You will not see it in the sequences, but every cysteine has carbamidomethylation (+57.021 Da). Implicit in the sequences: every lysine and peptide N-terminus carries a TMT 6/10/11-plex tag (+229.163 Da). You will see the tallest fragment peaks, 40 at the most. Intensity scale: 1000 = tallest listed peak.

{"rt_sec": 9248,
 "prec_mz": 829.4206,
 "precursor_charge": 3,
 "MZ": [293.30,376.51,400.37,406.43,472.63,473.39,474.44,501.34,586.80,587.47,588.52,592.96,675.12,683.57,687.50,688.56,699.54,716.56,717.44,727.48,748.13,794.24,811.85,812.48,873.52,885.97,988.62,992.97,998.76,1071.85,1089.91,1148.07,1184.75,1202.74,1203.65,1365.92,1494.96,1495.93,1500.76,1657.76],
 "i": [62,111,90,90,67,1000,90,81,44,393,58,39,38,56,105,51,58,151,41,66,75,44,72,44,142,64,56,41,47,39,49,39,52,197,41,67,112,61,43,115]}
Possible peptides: {"GITWGEDTLM[Dioxidation]EYLENPK": "90%"}
Mods: dioxidation on M10
Elemental formula: C105[13C]8H174N22[15N]2O36S
Monoisotopic mass: 2485.2452 Da
Mass error: -2.1 ppm
Bonds covered: 13 of 16
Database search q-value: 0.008
Species: Mus musculus
Neutral mass: 2485.240 Da
Ion assignments: {"y1": 376.51, "b2": 400.37, "y5-18^2": 406.43, "y2": 473.39, "y2 iso1": 474.44, "b3": 501.34, "y3": 587.47, "y3 iso1": 588.52, "b9-18^2": 592.96, "b10^2": 683.57, "b4": 687.50, "b4 iso1": 688.56, "y4 or a5": 716.56, "b5-17": 727.48, "b11^2": 748.13, "y5-17": 812.48, "b6": 873.52, "b13^2": 885.97, "b7": 988.62, "b15-18^2": 998.76, "b9-18": 1184.75, "b9": 1202.74, "b9 iso1": 1203.65, "b10": 1365.92, "b11": 1494.96, "b11 iso1": 1495.93, "b12": 1657.76}

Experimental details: The specimen is from Mus musculus. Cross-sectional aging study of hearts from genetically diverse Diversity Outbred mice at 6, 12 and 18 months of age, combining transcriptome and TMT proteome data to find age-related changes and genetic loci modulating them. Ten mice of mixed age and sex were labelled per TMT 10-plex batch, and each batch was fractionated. Whole hearts lysed in SDS buffer, reduced/alkylated, methanol/chloroform precipitated, Lys-C/trypsin digested, TMT 10-plex labelled, basic reversed-phase fractionated into 24 fractions, LC-MS/MS on Orbitrap Fusion. Experimental condition: strain: Diversity Outbred; material: heart; mixed in run: 10 mice of ages 6, 12 and 18 months, both sexes. Digest: trypsin. Setup: Orbitrap Fusion, CID. Expect fragment mass errors of up to 0.5 m/z.